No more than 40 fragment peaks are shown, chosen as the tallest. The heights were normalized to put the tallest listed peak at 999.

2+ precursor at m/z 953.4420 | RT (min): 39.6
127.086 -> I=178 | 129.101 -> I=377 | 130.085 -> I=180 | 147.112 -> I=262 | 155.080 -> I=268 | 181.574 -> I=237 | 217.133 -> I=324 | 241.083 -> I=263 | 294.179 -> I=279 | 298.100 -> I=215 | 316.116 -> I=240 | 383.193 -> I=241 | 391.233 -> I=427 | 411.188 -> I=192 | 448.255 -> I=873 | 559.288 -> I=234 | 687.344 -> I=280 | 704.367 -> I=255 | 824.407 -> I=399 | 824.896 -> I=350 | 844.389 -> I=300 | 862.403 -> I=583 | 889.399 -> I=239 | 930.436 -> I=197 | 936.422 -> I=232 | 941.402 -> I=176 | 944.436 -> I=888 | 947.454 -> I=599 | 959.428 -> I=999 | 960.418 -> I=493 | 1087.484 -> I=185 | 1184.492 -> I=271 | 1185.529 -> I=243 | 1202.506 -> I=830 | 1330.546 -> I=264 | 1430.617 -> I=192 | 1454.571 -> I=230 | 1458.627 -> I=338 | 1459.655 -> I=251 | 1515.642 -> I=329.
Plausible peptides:
1) EEGLVC[Carbamidomethyl]RN[Deamidated]QDQQGPFK [probable]
2) EEGLVRC[Carbamidomethyl]N[Deamidated]QDQQGPFK [unlikely]
The peaks leave doubt about the order of one residue pair.
Mods: carbamidomethylation on C6 and deamidation on N8
Elemental formula: C79H124N24O29S
Monoisotopic mass: 1904.8687 Da
Precursor error: +0.4 ppm
Explained intensity: 76%
Backbone bonds with an ion: 11 of 15
Protein: Mucin-5AC (MUC5AC, P98088)
Order taken from the database: L4-R7
Ion assignments, taking the likeliest candidate: y(1) at 147.112 | y(2) at 294.179 | y(3) at 391.233 | y(4) at 448.255 | y(6) at 704.367 | y(8) at 947.454 | y(14)++ at 824.407 | b(3) at 316.116 | b(7) at 844.389 | b(8) at 959.428 | b(9) at 1087.484 | b(10) at 1202.506 | b(11) at 1330.546 | b(12) at 1458.627 | b(13) at 1515.642 | y(1)-H2O at 129.101 | y(1)-NH3 at 130.085 | y(5)-NH3 at 559.288 | y(6)-NH3 at 687.344 | y(8)-NH3 at 930.436 | y(12)-H2O at 1459.655 | b(2)-H2O at 241.083 | b(3)-H2O at 298.100 | b(4)-H2O at 411.188 | b(8)-H2O at 941.402 | b(10)-H2O at 1184.492 | prec-H2O++ at 944.436 | int GP-CO at 127.086 | int GP at 155.080

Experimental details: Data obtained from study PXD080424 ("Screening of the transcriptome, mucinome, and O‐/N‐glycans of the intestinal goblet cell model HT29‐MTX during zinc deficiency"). The origin of the sample is Homo sapiens. The peptides result from digestion with trypsin. For these measurements the instrument was Orbitrap Eclipse and fragmentation was done by HCD.